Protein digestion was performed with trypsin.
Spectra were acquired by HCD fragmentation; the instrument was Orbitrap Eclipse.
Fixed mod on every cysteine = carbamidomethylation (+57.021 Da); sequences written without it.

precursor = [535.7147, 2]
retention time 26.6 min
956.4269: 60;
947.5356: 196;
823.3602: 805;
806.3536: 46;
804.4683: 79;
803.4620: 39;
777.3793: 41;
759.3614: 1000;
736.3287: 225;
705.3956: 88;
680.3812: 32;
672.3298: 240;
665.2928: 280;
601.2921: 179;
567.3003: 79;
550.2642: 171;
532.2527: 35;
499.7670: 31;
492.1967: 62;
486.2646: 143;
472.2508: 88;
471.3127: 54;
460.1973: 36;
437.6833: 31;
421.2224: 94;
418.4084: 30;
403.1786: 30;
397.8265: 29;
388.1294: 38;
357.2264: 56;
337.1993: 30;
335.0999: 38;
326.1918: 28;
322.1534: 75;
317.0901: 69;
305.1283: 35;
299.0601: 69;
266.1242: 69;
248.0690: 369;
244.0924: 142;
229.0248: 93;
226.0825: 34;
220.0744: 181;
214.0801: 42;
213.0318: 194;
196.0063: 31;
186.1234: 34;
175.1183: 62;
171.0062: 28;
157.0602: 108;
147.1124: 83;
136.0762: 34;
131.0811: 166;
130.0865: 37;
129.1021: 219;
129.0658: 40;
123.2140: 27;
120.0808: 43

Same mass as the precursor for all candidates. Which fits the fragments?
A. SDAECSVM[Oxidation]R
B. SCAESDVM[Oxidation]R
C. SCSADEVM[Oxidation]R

Answer: C
Number of matched b and y ions: 4 for A, 6 for B and 10 for C.

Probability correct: 99%
Peak labels:
y1	175.1183
a2	220.0744
b2	248.0690
y2-NH3	305.1283
b3-H2O	317.0901
y2	322.1534
b3	335.0999
y3-CH4SO	357.2264
b4-H2O	388.1294
y7-H2O^2	403.1786
y3	421.2224
y8-CH4SO^2	460.1973
y4-CH4SO	486.2646
y8^2	492.1967
y4-H2O	532.2527
y4	550.2642
y5-CH4SO	601.2921
y5	665.2928
y6-CH4SO	672.3298
y6	736.3287
y7-CH4SO	759.3614
y7	823.3602